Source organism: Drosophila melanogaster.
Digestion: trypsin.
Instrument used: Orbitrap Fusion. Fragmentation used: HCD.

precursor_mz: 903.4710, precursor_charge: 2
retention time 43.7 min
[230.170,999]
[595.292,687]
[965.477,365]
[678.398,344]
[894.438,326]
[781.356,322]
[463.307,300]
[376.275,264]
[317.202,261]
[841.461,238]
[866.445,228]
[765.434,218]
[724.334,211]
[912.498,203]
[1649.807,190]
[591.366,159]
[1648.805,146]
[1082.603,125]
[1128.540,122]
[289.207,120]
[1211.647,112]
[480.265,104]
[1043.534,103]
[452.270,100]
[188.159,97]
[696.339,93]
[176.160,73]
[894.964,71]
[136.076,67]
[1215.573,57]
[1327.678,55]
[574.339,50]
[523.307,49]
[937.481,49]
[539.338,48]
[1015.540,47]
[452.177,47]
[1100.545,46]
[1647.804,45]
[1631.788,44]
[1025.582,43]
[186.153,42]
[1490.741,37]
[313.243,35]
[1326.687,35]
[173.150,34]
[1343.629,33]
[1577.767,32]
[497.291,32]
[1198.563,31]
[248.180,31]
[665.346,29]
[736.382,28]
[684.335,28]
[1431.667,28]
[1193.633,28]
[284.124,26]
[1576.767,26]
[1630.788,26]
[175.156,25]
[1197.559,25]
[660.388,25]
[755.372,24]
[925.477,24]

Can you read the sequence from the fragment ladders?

Neutral mass 1804.927 Da (precursor m/z 903.4710, 2+).

Take water plus a proton (19.018) as the start and read the y series from the C-terminus:
y1 376.275: +357.257 = K(+229.16)
y2 463.307: +87.032 = S
y3 591.366: +128.059 = Q
y4 678.398: +87.032 = S
y5 841.461: +163.063 = Y
y6 912.498: +71.037 = A
y7 1025.582: +113.084 = L/I
y8 1082.603: +57.021 = G
y9 1211.647: +129.044 = E
Last y ion to MH+: 594.29 = a stretch that the mass alone does not identify

b-ion series, N-terminus onward, starting at 1.007 (a proton):
b1 317.202: +316.195 = S with the terminal +229.16
b2 480.265: +163.063 = Y
b3 595.292: +115.027 = D
b4 724.334: +129.042 = E
b5 781.356: +57.022 = G
b6 894.438: +113.082 = L/I
b7 965.477: +71.039 = A
b8 1128.540: +163.063 = Y
b9 1215.573: +87.033 = S
b10 1343.629: +128.056 = Q
The last b ion falls 444.30 short of MH+ minus water, which corresponds to a gap consistent with K(+229.16) + S

We match the spectrum to (+229.16)-SYDEGLAYSQSK(+229.16), calculated mass 1804.925 Da. The mass differences alone cannot distinguish L from I.

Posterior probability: 99%
Peak identities:
376.275	y1
463.307	y2
591.366	y3
678.398	y4
841.461	y5
912.498	y6
1025.582	y7
1082.603	y8
1211.647	y9
317.202	b1
480.265	b2
595.292	b3
724.334	b4
781.356	b5
894.438	b6
965.477	b7
1128.540	b8
1215.573	b9
1343.629	b10
574.339	y3-17
660.388	y4-18
1193.633	y9-18
1197.559	b9-18
289.207	a1
452.270	a2
696.339	a4
866.445	a6
937.481	a7
1100.545	a8
136.076	immonium Y
230.170	tag ion
1198.563	b9-18 13C